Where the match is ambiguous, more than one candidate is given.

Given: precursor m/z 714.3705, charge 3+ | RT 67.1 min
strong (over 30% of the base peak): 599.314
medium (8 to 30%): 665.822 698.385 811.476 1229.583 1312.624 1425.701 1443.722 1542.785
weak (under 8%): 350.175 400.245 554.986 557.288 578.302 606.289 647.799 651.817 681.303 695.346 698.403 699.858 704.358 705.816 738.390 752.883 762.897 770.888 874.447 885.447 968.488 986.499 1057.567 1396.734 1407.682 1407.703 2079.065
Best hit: SAVEHLTFTAN(+0.98)GTLVPPTER, high, 85%
Modifications: deamidation on N11
Theoretical neutral mass: 2140.0800 Da
Error: +4.5 ppm
Bonds covered: 8 of 19
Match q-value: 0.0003
Precursor neutral mass: 2140.090 Da
Assignments: 599.314 = y5 | 698.385 = y6 | 811.476 = y7 | 578.302 = y11^2+ | 752.883 = y14^2+ | 738.390 = b7 | 885.447 = b8 | 986.499 = b9 | 1229.583 = b12 | 665.822 = b13^2+ | 1443.722 = b14 | 1542.785 = b15 | 968.488 = b9-18 | 606.289 = b12-18^2+ | 1312.624 = b13-18 | 1425.701 = b14-18 | 762.897 = b15-18^2+

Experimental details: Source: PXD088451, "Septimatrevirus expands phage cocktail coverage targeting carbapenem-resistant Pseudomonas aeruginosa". For digestion, trypsin was used. These spectra were measured on timsTOF HT.